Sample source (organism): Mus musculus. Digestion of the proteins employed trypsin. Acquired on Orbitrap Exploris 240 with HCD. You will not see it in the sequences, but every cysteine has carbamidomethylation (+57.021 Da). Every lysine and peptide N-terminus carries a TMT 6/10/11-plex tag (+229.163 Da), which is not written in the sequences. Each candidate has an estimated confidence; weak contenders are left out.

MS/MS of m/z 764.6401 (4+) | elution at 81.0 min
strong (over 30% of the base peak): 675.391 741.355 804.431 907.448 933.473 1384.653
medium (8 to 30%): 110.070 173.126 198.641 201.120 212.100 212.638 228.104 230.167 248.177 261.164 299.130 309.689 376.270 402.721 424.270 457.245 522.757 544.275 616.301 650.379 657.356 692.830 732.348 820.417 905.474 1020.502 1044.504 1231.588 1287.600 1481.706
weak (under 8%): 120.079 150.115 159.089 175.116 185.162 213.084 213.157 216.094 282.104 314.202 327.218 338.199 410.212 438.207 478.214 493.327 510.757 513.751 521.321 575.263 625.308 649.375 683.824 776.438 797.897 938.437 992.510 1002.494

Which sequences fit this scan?
- PPPPGEESQTVILPPGWHSYLSPQGR (confidence 99%)

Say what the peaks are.
741.355 → y13(2+)
804.431 → b6
933.473 → b7
907.448 → y8
675.391 → b5
1384.653 → y12
1481.706 → y13
692.830 → y12(2+)
230.167 → tag ion
1044.504 → y9
110.070 → immonium H
1020.502 → b8
544.275 → y5
820.417 → y7
201.120 → internal TV
457.245 → y4
1287.600 → y11
732.348 → y13-H2O(2+)
657.356 → y6
424.270 → b2
905.474 → a7
1231.588 → b10-H2O
173.126 → internal TV-CO
522.757 → y9(2+)
327.218 → b1
683.824 → y12-H2O(2+)
1002.494 → b8-H2O
175.116 → y1
213.157 → internal VI
776.438 → a6
521.321 → b3
493.327 → a3
438.207 → internal PPGW
216.094 → internal SQ
575.263 → internal PPGWH
159.089 → immonium W
314.202 → internal TVI
478.214 → internal PGWH
992.510 → a8
797.897 → y14(2+)
185.162 → internal VI-CO
513.751 → y9-H2O(2+)

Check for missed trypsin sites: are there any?
There are none.

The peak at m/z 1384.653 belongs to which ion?
m/z 1384.653 is due to y12, that is, the last 12 residues (PGWHSYLSPQGR), charge 1+.

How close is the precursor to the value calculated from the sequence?
A theoretical m/z of 764.6514 puts the error at -14.8 ppm.

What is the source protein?
Growth arrest-specific protein 7 (Gas7, Q60780), residues 12 to 37.